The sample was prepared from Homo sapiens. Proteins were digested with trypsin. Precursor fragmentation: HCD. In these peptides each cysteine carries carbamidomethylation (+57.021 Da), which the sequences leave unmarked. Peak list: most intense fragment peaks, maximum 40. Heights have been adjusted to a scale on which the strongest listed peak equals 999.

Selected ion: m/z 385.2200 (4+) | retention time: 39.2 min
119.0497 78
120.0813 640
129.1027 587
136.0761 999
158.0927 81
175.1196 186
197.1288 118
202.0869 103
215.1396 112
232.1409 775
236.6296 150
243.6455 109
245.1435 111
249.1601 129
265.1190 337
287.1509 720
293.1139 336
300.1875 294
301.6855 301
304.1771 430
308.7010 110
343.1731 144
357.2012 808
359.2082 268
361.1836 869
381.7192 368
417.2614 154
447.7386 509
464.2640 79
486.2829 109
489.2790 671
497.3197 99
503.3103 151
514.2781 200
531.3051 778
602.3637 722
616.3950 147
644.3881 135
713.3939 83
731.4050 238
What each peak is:
| m/z | ion |
|---|---|
| 175.1196 | y1 +R |
| 232.1409 | y2 +G |
| 361.1836 | y3 +E |
| 489.2790 | y4 +K |
| 245.1435 | y4^2 |
| 602.3637 | y5 +L |
| 301.6855 | y5^2 |
| 731.4050 | y6 +E |
| 447.7386 | y7^2 +Y |
| 464.2640 | y11^3 |
| 304.1771 | b2 +FR |
| 417.2614 | b3 +L |
| 531.3051 | b4 +N |
| 644.3881 | b5 +L |
| 158.0927 | y1-NH3 |
| 343.1731 | y3-H2O |
| 236.6296 | y4-NH3^2 |
| 713.3939 | y6-H2O |
| 357.2012 | y6-H2O^2 |
| 287.1509 | b2-NH3 |
| 514.2781 | b4-NH3 |
| 503.3103 | a4 |
| 616.3950 | a5 |
| 265.1190 | internal YE-CO |
| 293.1139 | internal YE |
| 497.3197 | internal RLNL |
| 120.0813 | immonium F |
| 136.0761 | immonium Y |
Ranking: {"FRLNLYELKEGR": "99%"}
Mods: none
Molecular formula: C70H112N20O19
Calculated monoisotopic mass: 1536.8413 Da
Mass error: +6.3 ppm
Cleavages seen: 11 of 11
From protein: Proteasome subunit beta type-3 (PSMB3, P49720)
Protein's organism: Homo sapiens
Order taken from the database: none